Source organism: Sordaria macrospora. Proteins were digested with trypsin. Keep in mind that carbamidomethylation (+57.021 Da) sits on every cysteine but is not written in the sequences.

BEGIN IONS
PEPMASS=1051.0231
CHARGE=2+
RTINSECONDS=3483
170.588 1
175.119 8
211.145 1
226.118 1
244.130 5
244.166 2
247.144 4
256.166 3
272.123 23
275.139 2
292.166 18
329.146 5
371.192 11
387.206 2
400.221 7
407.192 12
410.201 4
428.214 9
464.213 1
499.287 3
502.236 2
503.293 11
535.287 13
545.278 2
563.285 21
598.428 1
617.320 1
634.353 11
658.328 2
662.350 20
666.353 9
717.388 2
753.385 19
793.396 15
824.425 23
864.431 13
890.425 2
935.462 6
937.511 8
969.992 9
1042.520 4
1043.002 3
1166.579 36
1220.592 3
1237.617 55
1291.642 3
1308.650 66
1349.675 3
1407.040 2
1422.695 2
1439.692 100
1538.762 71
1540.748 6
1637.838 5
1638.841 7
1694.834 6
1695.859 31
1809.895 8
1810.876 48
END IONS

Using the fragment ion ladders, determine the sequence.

At charge 2+, a precursor m/z of 1051.0231 gives a neutral mass of 2100.032 Da.

From the C-terminus, the y series, with water plus one proton (19.018) as its origin:
y1 175.119: +156.101 = R
y 503.293: +328.174 = an open gap
y 666.353: +163.060 = Y
y 753.385: +87.032 = S
y 824.425: +71.040 = A
y 937.511: +113.086 = L/I
y 1166.579: +229.068 = perhaps D + N (order unknown)
y 1237.617: +71.038 = A
y 1308.650: +71.033 = A
y 1439.692: +131.042 = M
y 1538.762: +99.070 = V
y 1637.838: +99.076 = V
y 1809.895: +172.057 = perhaps D + G (order unknown)
Last y ion to MH+: 291.14 = perhaps K + Y (order unknown)

b ladder, read from the N-terminal end, beginning with a proton (1.007):
b2 292.166: +291.159 = perhaps K + Y (order unknown)
b3 407.192: +115.026 = D
b4 464.213: +57.021 = G
b5 563.285: +99.072 = V
b6 662.350: +99.065 = V
b7 793.396: +131.046 = M
b8 864.431: +71.035 = A
b9 935.462: +71.031 = A

Result: (291.159 Da)DGVVMAA(229.068 Da)LASY(328.174 Da)R, incomplete where a mass is shown. I and L are not distinguished.

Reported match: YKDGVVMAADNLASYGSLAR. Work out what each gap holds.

291.159 = YK (calculated 291.158)
229.068 = DN (calculated 229.070)
328.174 = GSLA (calculated 328.175)
The whole peptide comes to 2100.031 Da, against 2100.032 measured.

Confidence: 0.99
Assignments: y1 = 175.119; y5 = 503.293; y6 = 666.353; y7 = 753.385; y8 = 824.425; y9 = 937.511; y11 = 1166.579; y12 = 1237.617; y13 = 1308.650; y14 = 1439.692; y15 = 1538.762; y16 = 1637.838; y17 = 1694.834; y18 = 1809.895; b2 = 292.166; b3 = 407.192; b4 = 464.213; b5 = 563.285; b6 = 662.350; b7 = 793.396; b8 = 864.431; b9 = 935.462; y12-17 = 1220.592; b2-17 = 275.139; b5-18 = 545.278; a5 = 535.287; a6 = 634.353; precursor-17^2+ = 1042.520; int(KD) = 244.130; int(GVV) = 256.166; int(DGV) = 272.123; int(DGVV) = 371.192; int(GVVM) = 387.206; int(KDGV) = 400.221; y16 isotope = 1638.841